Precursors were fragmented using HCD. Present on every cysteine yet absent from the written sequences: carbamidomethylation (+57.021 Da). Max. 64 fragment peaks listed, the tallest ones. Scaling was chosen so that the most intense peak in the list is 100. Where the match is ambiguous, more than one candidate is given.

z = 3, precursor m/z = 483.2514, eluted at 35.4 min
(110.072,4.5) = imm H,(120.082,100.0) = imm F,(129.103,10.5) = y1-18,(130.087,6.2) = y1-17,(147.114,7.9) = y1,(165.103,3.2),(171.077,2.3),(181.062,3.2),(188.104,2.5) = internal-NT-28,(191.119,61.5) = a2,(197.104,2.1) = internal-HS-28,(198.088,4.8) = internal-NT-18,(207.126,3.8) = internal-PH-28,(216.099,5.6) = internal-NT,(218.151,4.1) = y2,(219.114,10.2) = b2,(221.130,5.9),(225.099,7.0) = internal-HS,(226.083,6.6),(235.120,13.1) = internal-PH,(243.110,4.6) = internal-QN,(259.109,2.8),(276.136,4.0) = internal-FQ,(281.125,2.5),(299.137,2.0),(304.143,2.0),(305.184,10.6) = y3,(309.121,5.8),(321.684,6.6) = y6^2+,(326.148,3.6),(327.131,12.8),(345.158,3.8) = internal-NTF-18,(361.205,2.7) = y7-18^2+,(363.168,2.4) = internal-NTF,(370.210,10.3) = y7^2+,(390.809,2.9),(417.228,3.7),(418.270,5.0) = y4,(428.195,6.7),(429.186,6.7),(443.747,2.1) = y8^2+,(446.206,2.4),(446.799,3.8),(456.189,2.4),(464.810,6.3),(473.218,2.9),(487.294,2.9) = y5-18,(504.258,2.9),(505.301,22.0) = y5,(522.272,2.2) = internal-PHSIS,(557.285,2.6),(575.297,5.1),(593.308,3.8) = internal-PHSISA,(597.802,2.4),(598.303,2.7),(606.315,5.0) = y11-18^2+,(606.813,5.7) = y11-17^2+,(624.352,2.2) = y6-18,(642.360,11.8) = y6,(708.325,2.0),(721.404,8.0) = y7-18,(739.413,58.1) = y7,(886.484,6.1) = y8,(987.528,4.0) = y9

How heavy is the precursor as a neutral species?
The m/z less the proton mass (1.00728), all multiplied by 3, is 1446.732 Da.

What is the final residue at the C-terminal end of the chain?
It is lysine (K).

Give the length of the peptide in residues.
13 residues long.

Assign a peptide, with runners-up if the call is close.
AFQNTFPHSISAK (prob. 0.99)

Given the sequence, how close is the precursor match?
theoretical_mz=483.2491; error=+4.7 ppm.

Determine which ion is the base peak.
The peak at m/z 120.082 belongs to imm F, i.e. the immonium ion of phenylalanine.

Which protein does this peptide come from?
Spindle assembly abnormal protein 6 homolog (SASS6, Q6UVJ0), residues 536 to 548.